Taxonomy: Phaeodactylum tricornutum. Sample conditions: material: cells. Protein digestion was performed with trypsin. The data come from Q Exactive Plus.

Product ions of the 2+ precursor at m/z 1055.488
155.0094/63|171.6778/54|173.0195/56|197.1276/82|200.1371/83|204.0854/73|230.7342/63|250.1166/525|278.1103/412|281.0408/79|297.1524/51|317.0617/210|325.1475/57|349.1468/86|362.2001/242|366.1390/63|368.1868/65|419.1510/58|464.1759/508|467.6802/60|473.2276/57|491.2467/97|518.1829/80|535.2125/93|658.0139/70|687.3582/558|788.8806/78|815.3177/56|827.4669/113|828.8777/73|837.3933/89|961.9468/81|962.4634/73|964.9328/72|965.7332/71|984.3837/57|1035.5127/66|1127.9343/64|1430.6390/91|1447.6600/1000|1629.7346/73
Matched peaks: [(362.2001, "y3 +SQK"), (491.2467, "y4 +E"), (687.3582, "y6 +PV"), (1035.5127, "y9 +FSN"), (1447.6600, "y13"), (278.1103, "b2 +[+57.0215]-GY"), (349.1468, "b3 +A"), (464.1759, "b4 +D"), (535.2125, "b5 +A"), (473.2276, "y4-18"), (1430.6390, "y13-17"), (1629.7346, "y15-17"), (250.1166, "a2"), (197.1276, "PV internal"), (200.1371, "AK internal")]
Peptide: [+57.0215]-GYADAKPDAEFSNPVESQK
Est. probability: 70%
Not ruled out: none found
Measured neutral mass: 2108.961 Da